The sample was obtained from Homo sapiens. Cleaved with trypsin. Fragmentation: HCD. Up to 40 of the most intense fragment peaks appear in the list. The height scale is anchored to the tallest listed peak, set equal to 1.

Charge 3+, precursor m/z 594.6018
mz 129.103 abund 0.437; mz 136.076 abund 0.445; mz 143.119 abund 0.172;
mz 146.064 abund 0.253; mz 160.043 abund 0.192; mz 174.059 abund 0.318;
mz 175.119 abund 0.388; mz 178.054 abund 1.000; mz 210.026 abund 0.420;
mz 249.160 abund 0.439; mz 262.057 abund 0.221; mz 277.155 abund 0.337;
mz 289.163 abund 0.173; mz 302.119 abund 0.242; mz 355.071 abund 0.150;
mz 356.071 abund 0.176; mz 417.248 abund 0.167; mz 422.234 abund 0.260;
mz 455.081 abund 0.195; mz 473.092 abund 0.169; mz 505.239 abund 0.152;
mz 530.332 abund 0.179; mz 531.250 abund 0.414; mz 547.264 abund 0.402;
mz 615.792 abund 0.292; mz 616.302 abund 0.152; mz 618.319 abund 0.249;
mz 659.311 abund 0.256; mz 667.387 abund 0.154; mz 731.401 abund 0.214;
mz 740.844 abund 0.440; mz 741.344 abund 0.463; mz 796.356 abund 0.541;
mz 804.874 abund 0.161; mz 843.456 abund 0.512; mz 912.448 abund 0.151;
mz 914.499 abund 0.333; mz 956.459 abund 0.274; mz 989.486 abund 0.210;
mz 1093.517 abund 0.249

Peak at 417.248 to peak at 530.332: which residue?
Observed difference: 113.084. Matching residue: leucine or isoleucine (L/I). Residue mass: 113.084.

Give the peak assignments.
y1 (175.119) | y3 (417.248) | y4 (530.332) | y5 (667.387) | y7 (956.459) | y8 (1093.517) | y8^2 (547.264) | y9^2 (615.792) | y10^2 (659.311) | y11^2 (740.844) | y12^2 (804.874) | b1 (174.059) | b2 (302.119) | y12-NH3^2 (796.356) | a1 (146.064) | immonium Y (136.076) | y11^2 iso1 (741.344)

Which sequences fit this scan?
#1 [+42.0106]-MQYSHHC[+57.0215]EHLLER [0.99]

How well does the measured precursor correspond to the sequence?
Calculation gives m/z 594.5997, hence an error of +3.5 ppm.

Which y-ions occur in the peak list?
y1, y3, y4, y5, y7, y8, y9, y10, y11 and y12.

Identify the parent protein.
Myoneurin (MYNN, Q9NPC7), residues 1 to 13.